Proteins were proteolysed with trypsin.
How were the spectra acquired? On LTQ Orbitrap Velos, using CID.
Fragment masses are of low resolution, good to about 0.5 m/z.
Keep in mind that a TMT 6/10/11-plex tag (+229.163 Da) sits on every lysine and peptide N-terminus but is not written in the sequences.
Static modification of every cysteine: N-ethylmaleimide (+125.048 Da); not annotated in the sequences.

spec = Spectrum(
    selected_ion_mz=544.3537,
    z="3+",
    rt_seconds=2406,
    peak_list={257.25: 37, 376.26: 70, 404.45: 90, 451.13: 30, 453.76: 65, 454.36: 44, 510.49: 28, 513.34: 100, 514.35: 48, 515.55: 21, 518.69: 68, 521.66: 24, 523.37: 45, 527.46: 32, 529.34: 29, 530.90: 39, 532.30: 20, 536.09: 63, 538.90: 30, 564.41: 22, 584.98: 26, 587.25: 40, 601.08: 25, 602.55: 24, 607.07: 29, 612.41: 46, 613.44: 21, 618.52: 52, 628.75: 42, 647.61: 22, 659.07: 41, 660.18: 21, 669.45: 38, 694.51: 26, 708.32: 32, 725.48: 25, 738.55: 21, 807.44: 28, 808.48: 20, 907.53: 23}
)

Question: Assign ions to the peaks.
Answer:
376.26	y1 +K
513.34	y2 +H
257.25	y2^2
612.41	y3 +V
725.48	y4 +L
708.32	b5
807.44	b6 +V
404.45	b6^2
453.76	b7^2 +V
510.49	b8^2 +L
628.75	b10^2 +VH
613.44	y3 iso1

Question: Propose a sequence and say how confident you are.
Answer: PGPVQVVLVHK (confidence 99%)

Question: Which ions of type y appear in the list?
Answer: y1, y2, y3 and y4.

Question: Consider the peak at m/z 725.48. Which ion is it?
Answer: The ion y4 accounts for m/z 725.48: the last 4 residues (LVHK), charge 1+.